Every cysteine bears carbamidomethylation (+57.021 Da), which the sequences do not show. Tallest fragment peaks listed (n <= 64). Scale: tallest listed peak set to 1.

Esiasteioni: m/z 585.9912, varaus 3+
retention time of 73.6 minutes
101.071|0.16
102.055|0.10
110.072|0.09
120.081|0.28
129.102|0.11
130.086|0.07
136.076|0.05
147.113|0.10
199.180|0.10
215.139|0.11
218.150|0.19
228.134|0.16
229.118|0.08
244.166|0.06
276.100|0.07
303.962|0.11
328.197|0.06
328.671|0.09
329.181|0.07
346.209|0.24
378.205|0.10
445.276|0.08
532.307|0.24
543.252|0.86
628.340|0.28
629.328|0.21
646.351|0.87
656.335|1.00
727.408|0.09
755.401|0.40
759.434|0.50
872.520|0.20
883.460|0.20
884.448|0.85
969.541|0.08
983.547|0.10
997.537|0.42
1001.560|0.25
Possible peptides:
* REEQIVQ[+0.9840]LLNSVQAK | 0.99
Monoisotopic mass: 1754.9527 Da
Precursor error: -0.5 ppm
Explained intensity: 88%
Bonds covered: 11 of 14
Observed mass: 1754.952 Da
Residues the ladder does not order: R1-Q4
Peaks accounted for: 147.11 y1 | 218.15 y2 | 346.21 y3 | 445.28 y4 | 532.31 y5 | 646.35 y6 | 759.43 y7 | 872.52 y8 | 1001.56 y9 | 543.25 b4 | 656.34 b5 | 328.67 b5^2+ | 755.40 b6 | 378.21 b6^2+ | 884.45 b7 | 997.54 b8 | 129.10 y1-H2O | 130.09 y1-NH3 | 328.20 y3-H2O | 329.18 y3-NH3 | 628.34 y6-H2O | 629.33 y6-NH3 | 983.55 y9-H2O | 727.41 a6 | 969.54 a8 | 228.13 internal-LN | 229.12 internal-VQ[+0.9840] | 101.07 imm. Q | 102.06 imm. E

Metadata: The sample was prepared from Mus musculus. The study seeks RNA-binding proteins that prefer m6A-modified RNA, using a biotinylated RNA bait from a known m6A site in the Dlg4 (PSD-95) mRNA 3'-UTR. Lysates of a mouse hippocampal cell line were pulled down with m6A-RNA, unmodified A-RNA or no RNA, and the eluates were compared by proteomics. Sample details: strain: mHippoE-2; material: hippocampal cell line lysate; extract: RNA pulldown, streptavidin-agarose, biotin elution. Peptides were generated by digestion with trypsin. What were the spectra measured on? Q Exactive HF.